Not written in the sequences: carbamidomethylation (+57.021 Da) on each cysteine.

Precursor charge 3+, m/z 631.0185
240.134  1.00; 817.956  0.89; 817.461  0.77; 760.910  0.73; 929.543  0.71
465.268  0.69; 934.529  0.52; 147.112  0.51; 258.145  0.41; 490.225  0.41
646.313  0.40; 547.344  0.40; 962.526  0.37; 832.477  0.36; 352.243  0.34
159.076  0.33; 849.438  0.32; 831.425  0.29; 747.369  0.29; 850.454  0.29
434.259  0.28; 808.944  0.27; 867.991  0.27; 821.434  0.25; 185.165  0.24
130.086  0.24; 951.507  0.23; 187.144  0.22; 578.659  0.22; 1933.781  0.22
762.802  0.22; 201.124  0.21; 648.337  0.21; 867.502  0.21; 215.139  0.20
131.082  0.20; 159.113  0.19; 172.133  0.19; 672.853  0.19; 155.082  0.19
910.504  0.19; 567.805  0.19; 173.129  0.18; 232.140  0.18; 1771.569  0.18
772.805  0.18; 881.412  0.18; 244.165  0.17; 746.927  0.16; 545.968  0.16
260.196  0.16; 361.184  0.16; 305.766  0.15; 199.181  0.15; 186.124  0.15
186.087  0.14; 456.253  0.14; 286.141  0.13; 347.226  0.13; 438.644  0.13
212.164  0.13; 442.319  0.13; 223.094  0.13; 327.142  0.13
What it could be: no peptide assigned
Measured neutral mass: 1890.034 Da

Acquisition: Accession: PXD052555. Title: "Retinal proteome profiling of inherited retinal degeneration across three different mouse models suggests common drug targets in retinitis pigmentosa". The sample was sourced from Mus musculus. Retinal proteomes of inherited retinal degeneration mouse models were compared with age- and sex-matched wild-type mice to find shared disease pathways and possible drug targets in retinitis pigmentosa. This set holds the rd10 cohort reared in darkness to postnatal day 28, then moved to cyclic light and sampled at postnatal day 38, with 6 rd10 and 6 wild-type retinas analysed by data-dependent acquisition. Peptides were generated by digestion with trypsin. Fragmentation: HCD; instrument: Q Exactive.